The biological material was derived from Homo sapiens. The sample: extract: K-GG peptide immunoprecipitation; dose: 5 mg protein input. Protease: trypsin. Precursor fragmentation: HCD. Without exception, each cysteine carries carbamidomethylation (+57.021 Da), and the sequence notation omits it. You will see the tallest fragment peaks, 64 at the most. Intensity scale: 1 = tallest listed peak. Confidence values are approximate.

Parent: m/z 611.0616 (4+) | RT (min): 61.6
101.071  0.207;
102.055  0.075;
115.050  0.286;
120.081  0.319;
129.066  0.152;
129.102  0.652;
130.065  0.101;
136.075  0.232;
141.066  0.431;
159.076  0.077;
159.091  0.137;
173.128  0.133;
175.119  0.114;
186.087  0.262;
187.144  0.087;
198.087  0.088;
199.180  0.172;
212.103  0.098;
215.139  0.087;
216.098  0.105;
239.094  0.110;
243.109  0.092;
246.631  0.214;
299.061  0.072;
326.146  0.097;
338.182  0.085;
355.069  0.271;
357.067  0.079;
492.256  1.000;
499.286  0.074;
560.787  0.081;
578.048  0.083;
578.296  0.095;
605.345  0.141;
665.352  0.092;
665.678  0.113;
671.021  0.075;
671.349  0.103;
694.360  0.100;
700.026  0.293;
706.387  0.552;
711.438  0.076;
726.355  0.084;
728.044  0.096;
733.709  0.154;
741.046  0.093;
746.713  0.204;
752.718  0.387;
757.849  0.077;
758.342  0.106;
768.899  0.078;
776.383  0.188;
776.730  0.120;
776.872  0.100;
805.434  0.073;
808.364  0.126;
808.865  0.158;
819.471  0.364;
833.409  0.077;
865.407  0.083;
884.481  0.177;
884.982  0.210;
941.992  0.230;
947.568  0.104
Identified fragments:
| m/z | ion |
|---|---|
| 175.119 | y1 +R |
| 492.256 | y4 +PYG |
| 246.631 | y4^2+ |
| 605.345 | y5 +I |
| 706.387 | y6 +T |
| 819.471 | y7 +I |
| 947.568 | y8 +K |
| 884.481 | y15^2+ |
| 941.992 | y16^2+ +D |
| 671.021 | y17^3+ +Q |
| 700.026 | y18^3+ +S |
| 733.709 | y19^3+ +T |
| 752.718 | y20^3+ +G |
| 115.050 | b2 +GG |
| 186.087 | b3 +A |
| 243.109 | b4 +G |
| 326.146 | b5-18 |
| 129.066 | internal-GA |
| 141.066 | internal-GT-18 |
| 159.076 | internal-GT |
| 187.144 | internal-IT-28 |
| 198.087 | internal-SQ-18 |
| 215.139 | internal-IT |
| 216.098 | internal-SQ |
| 101.071 | immonium Q |
| 120.081 | immonium F |
| 136.075 | immonium Y |
| 159.091 | immonium W |
| 884.982 | y15^2+ iso1 |
Sequence: GGAGTSQDGTSKNWFKITIPYGR
Estimated confidence: high, 99%
Modifications: none; Calculated monoisotopic mass: 2440.2135 Da; Mass error: +1.5 ppm; Share of listed intensity explained: 61%; Species: Homo sapiens; Residues whose order the peaks leave open: G9-F15, P20-G22